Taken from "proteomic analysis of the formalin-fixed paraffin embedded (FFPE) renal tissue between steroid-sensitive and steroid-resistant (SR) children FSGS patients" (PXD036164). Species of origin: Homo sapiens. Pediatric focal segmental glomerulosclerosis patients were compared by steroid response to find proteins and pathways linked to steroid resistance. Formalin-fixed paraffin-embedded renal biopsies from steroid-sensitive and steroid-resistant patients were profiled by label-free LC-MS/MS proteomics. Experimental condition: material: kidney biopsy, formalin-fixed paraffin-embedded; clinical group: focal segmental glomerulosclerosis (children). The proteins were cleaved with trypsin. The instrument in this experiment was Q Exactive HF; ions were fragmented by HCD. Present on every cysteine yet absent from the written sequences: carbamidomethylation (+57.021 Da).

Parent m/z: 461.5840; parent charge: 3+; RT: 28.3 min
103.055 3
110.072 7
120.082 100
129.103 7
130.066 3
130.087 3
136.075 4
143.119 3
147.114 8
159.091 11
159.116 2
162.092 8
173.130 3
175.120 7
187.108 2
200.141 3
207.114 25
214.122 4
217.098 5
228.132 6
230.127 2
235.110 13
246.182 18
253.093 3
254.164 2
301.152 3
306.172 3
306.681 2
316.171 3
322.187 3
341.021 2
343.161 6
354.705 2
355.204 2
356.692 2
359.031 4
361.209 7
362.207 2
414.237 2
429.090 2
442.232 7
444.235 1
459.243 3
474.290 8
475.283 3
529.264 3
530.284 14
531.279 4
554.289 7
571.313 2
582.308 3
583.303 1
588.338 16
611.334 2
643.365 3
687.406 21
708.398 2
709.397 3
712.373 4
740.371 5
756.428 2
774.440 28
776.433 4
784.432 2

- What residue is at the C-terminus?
  Arginine, symbol R.

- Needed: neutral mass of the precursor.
  Evaluating 3 × (m/z − 1.00728) gives 1381.730 Da.

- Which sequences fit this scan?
  RPWNWIAHFR
Assignment confidence: very high

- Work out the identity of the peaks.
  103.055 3 n/a
110.072 7 Imm-H
120.082 100 Imm-F
129.103 7 n/a
130.066 3 n/a
130.087 3 n/a
136.075 4 n/a
143.119 3 n/a
147.114 8 n/a
159.091 11 Imm-W
159.116 2 n/a
162.092 8 n/a
173.130 3 n/a
175.120 7 y1
187.108 2 n/a
200.141 3 n/a
207.114 25 n/a
214.122 4 n/a
217.098 5 n/a
228.132 6 n/a
230.127 2 y3²⁺
235.110 13 n/a
246.182 18 n/a
253.093 3 n/a
254.164 2 b2
301.152 3 n/a
306.172 3 n/a
306.681 2 n/a
316.171 3 n/a
322.187 3 y2
341.021 2 n/a
343.161 6 n/a
354.705 2 n/a
355.204 2 n/a
356.692 2 n/a
359.031 4 n/a
361.209 7 n/a
362.207 2 n/a
414.237 2 n/a
429.090 2 n/a
442.232 7 n/a
444.235 1 n/a
459.243 3 y3
474.290 8 n/a
475.283 3 n/a
529.264 3 n/a
530.284 14 y4
531.279 4 b8²⁺
554.289 7 b4
571.313 2 n/a
582.308 3 n/a
583.303 1 n/a
588.338 16 n/a
611.334 2 n/a
643.365 3 y5
687.406 21 n/a
708.398 2 n/a
709.397 3 n/a
712.373 4 a5
740.371 5 b5
756.428 2 n/a
774.440 28 n/a
776.433 4 n/a
784.432 2 n/a
Probably mixed in: FSVNLDVK/2 at m/z 461.26, with y1 147.11, b2 235.11, y2 246.18, y3 361.21, y4 474.29, y5 588.34, y6 687.41, y7 774.44